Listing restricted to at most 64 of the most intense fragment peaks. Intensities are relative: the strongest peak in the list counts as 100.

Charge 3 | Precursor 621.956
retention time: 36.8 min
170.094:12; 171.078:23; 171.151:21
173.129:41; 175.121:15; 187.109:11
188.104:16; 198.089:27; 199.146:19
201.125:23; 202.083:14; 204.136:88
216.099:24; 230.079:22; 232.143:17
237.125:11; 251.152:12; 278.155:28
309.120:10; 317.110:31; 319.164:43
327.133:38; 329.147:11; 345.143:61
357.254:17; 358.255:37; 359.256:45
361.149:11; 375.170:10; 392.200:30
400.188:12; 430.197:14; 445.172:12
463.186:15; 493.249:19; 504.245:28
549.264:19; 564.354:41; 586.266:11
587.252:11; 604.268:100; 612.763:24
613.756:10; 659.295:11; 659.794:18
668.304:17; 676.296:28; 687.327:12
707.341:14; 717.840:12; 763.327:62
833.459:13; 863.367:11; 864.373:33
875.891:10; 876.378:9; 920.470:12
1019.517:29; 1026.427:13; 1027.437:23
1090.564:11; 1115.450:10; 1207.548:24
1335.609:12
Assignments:
a(2): 173.129
y(2)-NH3: 187.109
b(2): 201.125
y(2): 204.136
GDG internal: 230.079
SND internal: 317.110
y(3): 319.164
NDV internal: 329.147
DVQG internal: 400.188
b(4): 430.197
y(13)-H2O++: 659.295
y(13)-NH3++: 659.794
y(13)++: 668.304
y(7): 707.341
y(14)++: 717.840
y(17)++: 875.891
y(9): 920.470
y(12): 1207.548
y(13): 1335.609
Assignment: LSNDVQGDDGRPAYGDGK (99%)
Modified residues: none; Formula: C76H118N24O31; Share of listed intensity explained: 29%; Backbone bonds with an ion: 9 of 17; Order not shown by the fragments: N3-D4, G7-D9, G10-R11, P12-G15, G17-K18

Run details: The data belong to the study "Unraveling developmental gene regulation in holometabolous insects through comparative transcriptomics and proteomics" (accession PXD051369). Taxon: Bombyx mori. Experimental condition: material: whole animal; time: egg, freshly laid (white); stage: egg. Proteins were subjected to digestion with trypsin. For these measurements the instrument was Orbitrap Exploris 480 and fragmentation was done by HCD.